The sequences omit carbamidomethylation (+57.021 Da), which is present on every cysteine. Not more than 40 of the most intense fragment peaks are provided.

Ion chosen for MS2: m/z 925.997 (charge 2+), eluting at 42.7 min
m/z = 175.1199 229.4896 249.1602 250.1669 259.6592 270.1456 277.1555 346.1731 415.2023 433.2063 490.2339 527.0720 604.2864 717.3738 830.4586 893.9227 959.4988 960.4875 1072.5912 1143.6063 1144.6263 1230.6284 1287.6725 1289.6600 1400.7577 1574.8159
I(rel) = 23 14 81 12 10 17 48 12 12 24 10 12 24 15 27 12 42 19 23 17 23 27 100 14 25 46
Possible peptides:
* YISSLGSAIELINWER (confidence 90%)
PTMs: none | Molecular formula: C84H131N21O26 | Measured neutral mass: 1849.979 Da | Residues the ladder does not order: Y1-I2, W14-E15
Peaks accounted for: 175.1199 y1 | 490.2339 y3 | 604.2864 y4 | 717.3738 y5 | 830.4586 y6 | 959.4988 y7 | 1072.5912 y8 | 1143.6063 y9 | 1230.6284 y10 | 1287.6725 y11 | 1400.7577 y12 | 1574.8159 y14 | 277.1555 b2 | 346.1731 b3-H2O | 433.2063 b4-H2O | 249.1602 a2

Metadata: Recorded for this sample: organism: Plasmodium falciparum; strain: NF54; extract: streptavidin pull-down of biotinylated proteins; method: nanoLC-MS/MS Orbitrap Exploris 480 DDA positive mode. The sample was digested using trypsin. The experiment used HCD for fragmentation.